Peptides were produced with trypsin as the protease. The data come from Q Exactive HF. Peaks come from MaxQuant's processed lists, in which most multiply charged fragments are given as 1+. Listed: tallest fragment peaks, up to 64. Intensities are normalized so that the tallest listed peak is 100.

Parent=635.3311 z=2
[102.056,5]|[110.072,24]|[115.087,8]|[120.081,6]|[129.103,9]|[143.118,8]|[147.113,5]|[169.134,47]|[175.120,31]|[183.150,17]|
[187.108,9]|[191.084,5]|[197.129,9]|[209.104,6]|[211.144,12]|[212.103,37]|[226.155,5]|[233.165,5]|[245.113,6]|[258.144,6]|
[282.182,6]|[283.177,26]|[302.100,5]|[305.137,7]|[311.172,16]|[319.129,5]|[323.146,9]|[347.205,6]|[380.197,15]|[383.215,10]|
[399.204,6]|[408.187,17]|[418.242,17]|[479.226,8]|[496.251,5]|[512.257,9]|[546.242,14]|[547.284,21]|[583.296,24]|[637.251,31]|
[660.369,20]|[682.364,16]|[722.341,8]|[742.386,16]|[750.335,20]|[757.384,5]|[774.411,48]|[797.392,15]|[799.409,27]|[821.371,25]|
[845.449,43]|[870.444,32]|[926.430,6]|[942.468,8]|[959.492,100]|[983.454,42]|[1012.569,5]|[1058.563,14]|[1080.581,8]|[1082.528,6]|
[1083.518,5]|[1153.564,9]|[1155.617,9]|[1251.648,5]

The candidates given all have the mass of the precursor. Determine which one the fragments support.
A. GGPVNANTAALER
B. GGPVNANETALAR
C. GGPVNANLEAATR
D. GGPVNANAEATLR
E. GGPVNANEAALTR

The answer is C, GGPVNANLEAATR. Matched ions (b and y): 10 for A, 10 for B, 13 for C, 10 for D and 10 for E.

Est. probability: 99%
Fragment matches: y9 (959.492); y7 (774.411); internal-PV-CO (169.134); y8 (845.449); b3 (212.103); y1 (175.120); a4 (283.177); y5 (547.284); y6 (660.369); b5-NH3 (408.187); y4 (418.242); b4 (311.172); y10 (1058.563); internal-PV (197.129); y11 (1155.617); y9-NH3 (942.468); b6-NH3 (479.226); y3 (347.205); b6 (496.251); Imm-E (102.056); y7-NH3 (757.384)